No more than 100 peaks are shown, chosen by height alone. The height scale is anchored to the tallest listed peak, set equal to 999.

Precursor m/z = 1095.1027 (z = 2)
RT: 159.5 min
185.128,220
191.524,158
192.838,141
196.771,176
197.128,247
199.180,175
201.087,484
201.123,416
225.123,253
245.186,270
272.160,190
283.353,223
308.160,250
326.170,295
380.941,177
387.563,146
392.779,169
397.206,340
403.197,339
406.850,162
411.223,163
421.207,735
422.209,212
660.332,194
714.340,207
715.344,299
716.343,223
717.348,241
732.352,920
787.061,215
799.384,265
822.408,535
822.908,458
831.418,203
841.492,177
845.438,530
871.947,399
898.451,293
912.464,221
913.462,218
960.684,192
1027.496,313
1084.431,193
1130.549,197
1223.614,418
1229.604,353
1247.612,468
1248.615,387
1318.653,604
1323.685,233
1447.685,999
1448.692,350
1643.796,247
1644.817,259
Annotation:
245.186 y2+
421.207 b4+
732.352 b7+
845.438 b8+
1247.612 b12+
1318.653 b13+
1447.685 b14+
403.197 b4-H2O+
714.340 b7-H2O+
1229.604 b12-H2O+
185.128 int AL
201.087 int AE
201.123 int TV
272.160 int TVA
422.209 b4+ isotope
1248.615 b12+ isotope
1448.692 b14+ isotope
Potential peptides:
1. VGYTPDVLTDSVAELTVALLL | highly likely, 90%
Precursor mass error: +1.4 ppm
Matched intensity: 46%
Bonds covered: 7 of 20
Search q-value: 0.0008
Source protein: Glyoxylate reductase/hydroxypyruvate reductase (grhprb, A0A8C4IWT2)
Observed mass: 2188.191 Da
Order not fixed by the main ion series: V1-T4, P5-V7, T9-V12, L15-L19

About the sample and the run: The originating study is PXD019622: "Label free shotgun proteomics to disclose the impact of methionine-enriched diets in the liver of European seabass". The sample analysed here came from Dicentrarchus labrax. Sample details: material: liver; time: 85 days of feeding. Proteolytic enzyme: trypsin. These spectra were measured on Q Exactive.